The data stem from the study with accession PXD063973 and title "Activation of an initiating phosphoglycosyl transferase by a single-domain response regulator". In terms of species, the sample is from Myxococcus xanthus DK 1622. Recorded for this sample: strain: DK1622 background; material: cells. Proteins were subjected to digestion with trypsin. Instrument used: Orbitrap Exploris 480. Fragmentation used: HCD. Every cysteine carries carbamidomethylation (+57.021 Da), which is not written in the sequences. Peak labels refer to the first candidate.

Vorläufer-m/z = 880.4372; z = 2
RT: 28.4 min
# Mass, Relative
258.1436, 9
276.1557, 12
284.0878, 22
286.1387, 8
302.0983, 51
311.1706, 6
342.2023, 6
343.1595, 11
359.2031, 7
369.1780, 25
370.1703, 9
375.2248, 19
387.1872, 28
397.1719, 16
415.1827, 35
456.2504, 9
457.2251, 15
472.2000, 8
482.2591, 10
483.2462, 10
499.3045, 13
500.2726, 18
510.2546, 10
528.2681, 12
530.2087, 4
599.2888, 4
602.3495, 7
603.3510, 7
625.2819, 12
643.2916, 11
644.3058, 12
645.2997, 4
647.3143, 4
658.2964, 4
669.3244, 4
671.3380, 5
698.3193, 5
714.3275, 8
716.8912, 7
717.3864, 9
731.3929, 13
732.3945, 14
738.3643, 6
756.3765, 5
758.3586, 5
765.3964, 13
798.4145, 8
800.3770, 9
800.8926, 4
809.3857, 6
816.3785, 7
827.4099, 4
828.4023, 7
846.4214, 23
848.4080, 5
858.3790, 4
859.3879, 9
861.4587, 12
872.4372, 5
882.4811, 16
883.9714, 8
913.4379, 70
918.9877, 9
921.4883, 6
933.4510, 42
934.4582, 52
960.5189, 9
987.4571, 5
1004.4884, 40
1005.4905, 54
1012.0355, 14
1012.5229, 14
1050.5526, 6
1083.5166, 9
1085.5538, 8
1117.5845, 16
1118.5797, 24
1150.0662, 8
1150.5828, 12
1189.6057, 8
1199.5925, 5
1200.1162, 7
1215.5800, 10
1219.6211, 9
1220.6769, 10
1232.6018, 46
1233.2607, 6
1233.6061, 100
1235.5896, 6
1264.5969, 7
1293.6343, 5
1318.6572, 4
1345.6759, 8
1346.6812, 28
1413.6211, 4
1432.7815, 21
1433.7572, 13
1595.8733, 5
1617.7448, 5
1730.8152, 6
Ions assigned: 276.1557 [y2] | 375.2248 [y3] | 602.3495 [y5] | 731.3929 [y6] | 846.4214 [y7] | 933.4510 [y8] | 1004.4884 [y9] | 1117.5845 [y10] | 1232.6018 [y11] | 1345.6759 [y12] | 302.0983 [b3] | 415.1827 [b4] | 528.2681 [b5] | 643.2916 [b6] | 756.3765 [b7] | 827.4099 [b8] | 258.1436 [y2-H2O] | 828.4023 [y7-H2O] | 987.4571 [y9-NH3] | 1215.5800 [y11-NH3] | 284.0878 [b3-H2O] | 397.1719 [b4-H2O] | 510.2546 [b5-H2O] | 625.2819 [b6-H2O] | 738.3643 [b7-H2O] | 387.1872 [a4] | 500.2726 [a5] | 286.1387 [int GDL] | 342.2023 [int DLI] | 472.2000 [int N[Deamidated]ENI]
Assignment: EGDLIDLASN[Deamidated]ENIVEK, probability 99%
Modifications: deamidation on N10 | Calculated monoisotopic mass: 1758.8523 Da | Mass error: +4.3 ppm | Matched intensity: 37% | Order not shown by the fragments: E1-D3, N12-I13, E15-K16